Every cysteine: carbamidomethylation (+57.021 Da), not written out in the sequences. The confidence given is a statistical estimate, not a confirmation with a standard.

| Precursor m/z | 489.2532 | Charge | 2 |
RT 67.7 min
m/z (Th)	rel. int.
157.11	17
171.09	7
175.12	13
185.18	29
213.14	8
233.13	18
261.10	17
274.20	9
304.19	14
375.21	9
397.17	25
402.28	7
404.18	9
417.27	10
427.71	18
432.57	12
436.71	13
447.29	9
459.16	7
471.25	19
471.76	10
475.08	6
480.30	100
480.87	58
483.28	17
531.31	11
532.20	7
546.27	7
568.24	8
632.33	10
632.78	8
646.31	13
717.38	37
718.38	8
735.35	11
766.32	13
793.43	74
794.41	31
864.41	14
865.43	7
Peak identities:
prec-H2O(2+) 480.30
y6 793.43
y6 M+1 794.41
b2 185.18
y6(2+) 397.17
a2 or y1-H2O 157.11
y7 864.41
y2 or a3 304.19
y5 646.31
y1 175.12
y4 531.31
y3 417.27
b4 447.29
y7 M+1 865.43
Proposed peptide: LAFDNLER
Confidence in the match: 99%
Formula: C43H68N12O14 | Monoisotopic mass: 976.4978 Da | Share of listed intensity explained: 51% | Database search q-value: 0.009 | Protein: non-specific serine/threonine protein kinase (AB1Y20_004789, A0AB34IYJ5) | Location: 440-447 | Organism: Prymnesium parvum | Neutral mass: 976.492 Da | Order taken from the database: L6-E7

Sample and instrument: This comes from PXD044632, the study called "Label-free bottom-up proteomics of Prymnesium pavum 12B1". Organism of origin: Prymnesium parvum. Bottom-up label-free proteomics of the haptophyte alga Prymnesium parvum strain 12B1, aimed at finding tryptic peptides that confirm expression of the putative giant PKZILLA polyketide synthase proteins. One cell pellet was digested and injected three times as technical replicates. Conditions of this sample: strain: 12B1; material: lyophilized cell pellet; extract: tryptic peptides (urea/SDS lysate). Proteolysis: trypsin. Mass spectrometer Orbitrap Fusion, fragmentation CID. MS2 resolution: low (0.5 m/z tolerance).